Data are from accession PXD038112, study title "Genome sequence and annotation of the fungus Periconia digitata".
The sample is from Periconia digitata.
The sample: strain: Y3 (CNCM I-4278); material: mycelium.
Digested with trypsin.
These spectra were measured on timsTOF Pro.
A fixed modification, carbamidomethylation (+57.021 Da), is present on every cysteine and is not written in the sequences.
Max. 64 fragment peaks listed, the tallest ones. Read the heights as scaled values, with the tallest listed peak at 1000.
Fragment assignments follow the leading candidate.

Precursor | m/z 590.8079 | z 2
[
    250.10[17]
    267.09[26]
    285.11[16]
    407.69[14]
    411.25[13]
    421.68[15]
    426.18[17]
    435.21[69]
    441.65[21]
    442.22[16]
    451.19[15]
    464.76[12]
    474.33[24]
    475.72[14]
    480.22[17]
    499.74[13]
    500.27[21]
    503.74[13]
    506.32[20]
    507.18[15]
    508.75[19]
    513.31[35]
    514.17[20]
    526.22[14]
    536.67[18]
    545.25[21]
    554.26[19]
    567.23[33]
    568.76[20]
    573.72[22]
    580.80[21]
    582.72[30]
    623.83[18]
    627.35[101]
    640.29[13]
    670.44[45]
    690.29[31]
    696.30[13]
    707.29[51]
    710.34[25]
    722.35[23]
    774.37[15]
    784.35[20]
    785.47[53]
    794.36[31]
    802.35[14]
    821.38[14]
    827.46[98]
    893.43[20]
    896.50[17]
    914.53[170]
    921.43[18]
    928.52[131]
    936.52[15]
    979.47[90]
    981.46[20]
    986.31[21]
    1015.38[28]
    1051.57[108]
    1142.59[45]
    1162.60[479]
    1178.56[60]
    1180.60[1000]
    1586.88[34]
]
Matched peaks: y9 1051.57; y7 785.47; b6 707.29; y6 670.44; y4 474.33; a8 893.43; b9-H2O^2+ 508.75; b8 921.43; y8-H2O 896.50
Top hit: EHEDPVLTIK
Posterior probability: 0.90
Mods: none
Error: -10.4 ppm
Share of listed intensity explained: 10%
Order not fixed by the main ion series: H2-E3, P5-V6, L7-T8, I9-K10